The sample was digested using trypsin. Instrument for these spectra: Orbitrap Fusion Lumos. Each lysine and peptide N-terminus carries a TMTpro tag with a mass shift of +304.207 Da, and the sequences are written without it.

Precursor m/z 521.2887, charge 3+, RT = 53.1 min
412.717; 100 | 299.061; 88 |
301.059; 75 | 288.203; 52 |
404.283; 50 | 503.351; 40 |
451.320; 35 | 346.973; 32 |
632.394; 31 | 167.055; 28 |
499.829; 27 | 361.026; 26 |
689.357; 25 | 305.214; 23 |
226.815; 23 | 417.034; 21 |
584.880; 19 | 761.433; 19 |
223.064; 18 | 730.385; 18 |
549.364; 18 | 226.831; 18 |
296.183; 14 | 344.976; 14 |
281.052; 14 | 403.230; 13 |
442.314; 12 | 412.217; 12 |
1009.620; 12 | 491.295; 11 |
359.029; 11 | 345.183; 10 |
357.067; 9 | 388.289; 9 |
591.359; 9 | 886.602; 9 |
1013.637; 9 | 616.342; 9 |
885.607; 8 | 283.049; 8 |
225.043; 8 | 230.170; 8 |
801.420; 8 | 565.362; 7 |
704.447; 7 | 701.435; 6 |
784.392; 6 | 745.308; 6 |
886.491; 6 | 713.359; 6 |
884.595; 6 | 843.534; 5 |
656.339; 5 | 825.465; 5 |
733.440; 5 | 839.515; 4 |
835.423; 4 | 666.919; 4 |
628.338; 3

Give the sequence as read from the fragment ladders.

The precursor sits at m/z 521.2887 with charge 3+, so the neutral mass is 1560.844 Da.

y ladder as read from the C-terminus, with water plus a proton (19.018) as the base:
y2 288.203: +269.185 = perhaps L/I + R (order unknown)
y3 403.230: +115.027 = D
y5 616.342: +213.112 = perhaps G + R, or N + V (order unknown)
y6 730.385: +114.043 = N
y7 801.420: +71.035 = A
From the final y ion to the full peptide (MH+): 760.43 = a gap of unknown composition

Reading from the N-terminal end, the b series starts at a proton (1.007):
b1 404.283: +403.276 = V with the terminal +304.21
b2 503.351: +99.068 = V
b3 632.394: +129.043 = E
b4 761.433: +129.039 = E

These singly charged ions give only part of the sequence: VVEEAN<gap 213.112>D<gap 269.185>.

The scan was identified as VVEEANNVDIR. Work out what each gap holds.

NV accounts for the 213.112 gap (calc. 213.111).
IR accounts for the 269.185 gap (calc. 269.185).
Peptide mass: 1560.843 Da (calculated).

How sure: very high
Fragment matches:
288.203 y(2)
305.214 whole tag
403.230 y(3)
404.283 b(1)
503.351 b(2)
616.342 y(5)
632.394 b(3)
713.359 y(6)-NH3
730.385 y(6)
733.440 a(4)
761.433 b(4)
784.392 y(7)-NH3
801.420 y(7)